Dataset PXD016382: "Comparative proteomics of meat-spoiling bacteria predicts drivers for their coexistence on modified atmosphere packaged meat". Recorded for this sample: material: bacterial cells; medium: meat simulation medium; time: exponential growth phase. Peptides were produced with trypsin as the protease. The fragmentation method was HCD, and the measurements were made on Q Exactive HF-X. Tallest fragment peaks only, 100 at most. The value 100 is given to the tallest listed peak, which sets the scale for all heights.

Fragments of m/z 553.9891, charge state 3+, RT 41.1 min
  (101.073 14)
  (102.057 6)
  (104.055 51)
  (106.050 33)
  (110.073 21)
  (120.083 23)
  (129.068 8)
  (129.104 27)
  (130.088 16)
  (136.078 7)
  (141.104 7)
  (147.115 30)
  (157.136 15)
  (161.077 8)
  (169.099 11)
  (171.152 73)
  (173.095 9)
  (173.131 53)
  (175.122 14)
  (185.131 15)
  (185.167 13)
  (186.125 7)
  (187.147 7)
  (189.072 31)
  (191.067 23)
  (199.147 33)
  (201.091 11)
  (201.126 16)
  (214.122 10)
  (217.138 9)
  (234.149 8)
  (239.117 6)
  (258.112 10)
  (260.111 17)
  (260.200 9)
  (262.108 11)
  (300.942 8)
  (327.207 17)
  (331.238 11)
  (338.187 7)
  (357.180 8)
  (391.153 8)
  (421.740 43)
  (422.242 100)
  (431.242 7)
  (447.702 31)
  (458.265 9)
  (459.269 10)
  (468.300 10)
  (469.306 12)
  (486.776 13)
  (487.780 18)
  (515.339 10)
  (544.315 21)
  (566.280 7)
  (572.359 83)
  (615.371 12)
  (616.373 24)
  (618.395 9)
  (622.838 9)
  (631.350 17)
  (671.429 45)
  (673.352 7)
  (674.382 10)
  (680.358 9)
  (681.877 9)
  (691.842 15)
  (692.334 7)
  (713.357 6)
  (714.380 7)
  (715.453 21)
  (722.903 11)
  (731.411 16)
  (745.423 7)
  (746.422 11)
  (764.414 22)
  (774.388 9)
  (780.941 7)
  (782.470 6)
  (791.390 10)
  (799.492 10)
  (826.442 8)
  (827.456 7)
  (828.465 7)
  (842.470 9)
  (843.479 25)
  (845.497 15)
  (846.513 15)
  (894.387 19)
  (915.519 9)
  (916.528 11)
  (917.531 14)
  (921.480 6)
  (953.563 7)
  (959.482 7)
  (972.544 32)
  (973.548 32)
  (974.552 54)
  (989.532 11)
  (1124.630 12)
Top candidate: VVVTHGNGPQVGNILR (high, 99%)
Precursor mass error: +14.3 ppm
Matched intensity: 26%
Backbone bonds with an ion: 12 of 15
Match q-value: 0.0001
Source protein: Carbamate kinase (arcC, A0AAW9K080)
Residues: 47-62
Organism: Carnobacterium maltaromaticum
Observed mass: 1658.945 Da
Labelled peaks: y5 at 572.359 | a2 at 171.152 | y6 at 671.429 | b2 at 199.147 | b8 at 764.414 | H immonium at 110.073 | y12 2+ at 631.350 | y14 2+ at 731.411 | Q immonium at 101.073 | y1 at 175.122 | y11 at 1124.630 | y14-NH3 2+ at 722.903 | b10 at 989.532 | y4 at 515.339 | y7 at 799.492 | y12-NH3 2+ at 622.838 | y13 2+ at 681.877 | int. VTH at 338.187 | b9 2+ at 431.242 | y15 2+ at 780.941 | y13-NH3 2+ at 673.352 | y9 at 953.563 | y7-NH3 at 782.470